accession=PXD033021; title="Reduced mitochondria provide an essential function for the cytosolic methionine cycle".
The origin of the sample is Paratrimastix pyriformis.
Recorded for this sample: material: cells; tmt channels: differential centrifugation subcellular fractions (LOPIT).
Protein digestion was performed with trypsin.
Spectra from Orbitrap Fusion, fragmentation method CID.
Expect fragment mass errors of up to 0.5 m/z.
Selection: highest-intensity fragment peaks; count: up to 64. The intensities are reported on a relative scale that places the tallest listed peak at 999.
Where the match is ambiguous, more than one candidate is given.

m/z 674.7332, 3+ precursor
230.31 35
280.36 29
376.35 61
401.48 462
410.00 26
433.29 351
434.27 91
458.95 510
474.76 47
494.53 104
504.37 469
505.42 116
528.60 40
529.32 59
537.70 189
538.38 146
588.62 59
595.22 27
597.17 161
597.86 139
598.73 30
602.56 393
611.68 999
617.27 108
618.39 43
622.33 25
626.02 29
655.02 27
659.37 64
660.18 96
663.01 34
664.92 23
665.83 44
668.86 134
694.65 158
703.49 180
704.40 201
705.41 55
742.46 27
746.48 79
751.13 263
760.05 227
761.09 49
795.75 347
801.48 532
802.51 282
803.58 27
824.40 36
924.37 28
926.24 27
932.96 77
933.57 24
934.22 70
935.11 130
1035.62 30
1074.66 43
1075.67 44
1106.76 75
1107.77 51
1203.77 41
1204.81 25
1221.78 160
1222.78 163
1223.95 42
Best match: [+229.1629]-K[+229.1629]VDDASFPSLAGK[+229.1629]
Est. probability: 0.99
PTMs: a TMT 6/10/11-plex tag on the N-terminus, a TMT 6/10/11-plex tag on K1 and a TMT 6/10/11-plex tag on K13 | Elemental formula: C83[13C]12H155N18[15N]3O26 | Calculated monoisotopic mass: 2021.1766 Da | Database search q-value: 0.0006 | Protein: Hyaluronan/mRNA-binding protein domain-containing protein (PAPYR_10430, A0ABQ8U5Z8) | Protein positions: 281-293 | Peptide ends: one end was not made by the enzyme
Explained peaks:
y10^2+ or b7^2+: 611.68
y6 or b3: 801.48
b4^2+: 458.95
y3: 504.37
y6^2+ or b3^2+: 401.48
b7-H2O^2+ or y10-H2O^2+: 602.56
y2: 433.29
b11^2+: 795.75
b10-H2O^2+: 751.13
b10^2+: 760.05
y5: 704.40
b6^2+: 537.70
b9^2+: 703.49
y10 or b7: 1221.78
b9-H2O^2+: 694.65
y3 iso1: 505.42
y4: 617.27
b5^2+: 494.53
y2 iso1: 434.27
y9: 1106.76
y1: 376.35
y5 iso1: 705.41
y9 iso1: 1107.77
y7^2+: 474.76
y4 iso1: 618.39
b6: 1074.66
y8: 1035.62